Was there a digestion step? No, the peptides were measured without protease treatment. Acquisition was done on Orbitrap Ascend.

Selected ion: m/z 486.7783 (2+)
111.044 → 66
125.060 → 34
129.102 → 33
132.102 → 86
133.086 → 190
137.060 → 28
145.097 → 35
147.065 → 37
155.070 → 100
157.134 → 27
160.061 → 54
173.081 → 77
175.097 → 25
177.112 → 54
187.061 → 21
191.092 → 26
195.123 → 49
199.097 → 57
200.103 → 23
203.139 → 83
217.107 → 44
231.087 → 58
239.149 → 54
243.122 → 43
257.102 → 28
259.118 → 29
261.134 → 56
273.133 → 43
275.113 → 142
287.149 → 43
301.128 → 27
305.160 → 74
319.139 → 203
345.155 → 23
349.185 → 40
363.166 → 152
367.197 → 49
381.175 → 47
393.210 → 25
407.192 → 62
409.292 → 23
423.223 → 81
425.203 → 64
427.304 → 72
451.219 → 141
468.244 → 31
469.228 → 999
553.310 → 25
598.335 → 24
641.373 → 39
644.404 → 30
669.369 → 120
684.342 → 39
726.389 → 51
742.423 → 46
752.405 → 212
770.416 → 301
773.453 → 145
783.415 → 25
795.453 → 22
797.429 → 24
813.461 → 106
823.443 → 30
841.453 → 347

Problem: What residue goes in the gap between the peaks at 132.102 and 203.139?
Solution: Difference 71.037, in line with alanine (A) (residue mass 71.037).

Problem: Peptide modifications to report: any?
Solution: No, none to report.

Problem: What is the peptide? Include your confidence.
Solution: AQERLATAL, 0.99

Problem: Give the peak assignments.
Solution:
ion	m/z
y1	132.10
b2	200.10
y2	203.14
b5	598.34
a6	641.37
y6	644.40
b6	669.37
a7	742.42
b7-H2O	752.41
b7	770.42
y7	773.45
a8	813.46
b8-H2O	823.44
b8	841.45

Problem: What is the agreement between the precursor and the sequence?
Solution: The deviation from the calculated m/z of 486.7773 is +2.1 ppm.

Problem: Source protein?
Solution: Tropomyosin beta chain (TPM2, P07951), residues 102 to 110 (other genes whose proteins hold it: 3).